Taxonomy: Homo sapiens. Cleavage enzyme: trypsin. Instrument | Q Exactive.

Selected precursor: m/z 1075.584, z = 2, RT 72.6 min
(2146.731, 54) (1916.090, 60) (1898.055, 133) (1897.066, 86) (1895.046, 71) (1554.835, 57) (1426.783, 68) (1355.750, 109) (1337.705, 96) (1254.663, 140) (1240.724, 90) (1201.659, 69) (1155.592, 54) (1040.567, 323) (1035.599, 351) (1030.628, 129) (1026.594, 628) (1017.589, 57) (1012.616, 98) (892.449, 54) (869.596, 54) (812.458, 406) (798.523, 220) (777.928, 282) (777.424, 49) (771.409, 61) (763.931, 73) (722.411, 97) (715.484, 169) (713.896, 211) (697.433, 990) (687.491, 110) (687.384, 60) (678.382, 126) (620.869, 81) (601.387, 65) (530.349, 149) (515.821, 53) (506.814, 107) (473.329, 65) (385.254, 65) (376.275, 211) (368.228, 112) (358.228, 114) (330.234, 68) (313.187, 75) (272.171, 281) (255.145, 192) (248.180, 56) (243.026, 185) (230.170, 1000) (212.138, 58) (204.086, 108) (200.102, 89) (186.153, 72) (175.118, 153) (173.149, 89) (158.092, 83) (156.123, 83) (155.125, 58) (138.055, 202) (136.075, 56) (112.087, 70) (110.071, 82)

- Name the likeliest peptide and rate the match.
  1. (+229.16)-QK(+229.16)T(+79.97)VDIDDAQILPR (confidence 0.99)

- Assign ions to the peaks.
  intact tag: 230.170
y(6): 697.433
prec-H3PO4++: 1026.594
y(7): 812.458
y(9): 1040.567
b(10)-H3PO4++: 777.928
y(2): 272.171
b(3)-H3PO4: 798.523
b(9)-H3PO4++: 713.896
y(2)-NH3: 255.145
b(2): 715.484
y(1): 175.118
y(11): 1254.663
b(8)-H3PO4++: 678.382
b(1): 358.228
y(3)-NH3: 368.228
a(2): 687.491
b(8)-H3PO4: 1355.750
b(5)-H3PO4: 1012.616
y(12)-H3PO4: 1337.705
b(7)-H3PO4: 1240.724
AQ internal: 200.102
y(1)-NH3: 158.092
b(7)-H3PO4++: 620.869
AQI internal: 313.187
imm R-NH3: 112.087
a(1): 330.234
b(9)-H3PO4: 1426.783
y(3): 385.254
b(10)-H3PO4: 1554.835
y(10): 1155.592

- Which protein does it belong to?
  Ral GTPase-activating protein subunit alpha-1 (RALGAPA1, Q6GYQ0), residues 752 to 765.

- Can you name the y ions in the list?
  y1, y2, y3, y6, y7, y9, y10 and y11.

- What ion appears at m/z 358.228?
  The annotation at m/z 358.228 is b(1), which stands for the first residue (Q), charge 1+.

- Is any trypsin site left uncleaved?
  Cleavage did not occur after K2; the total is 1.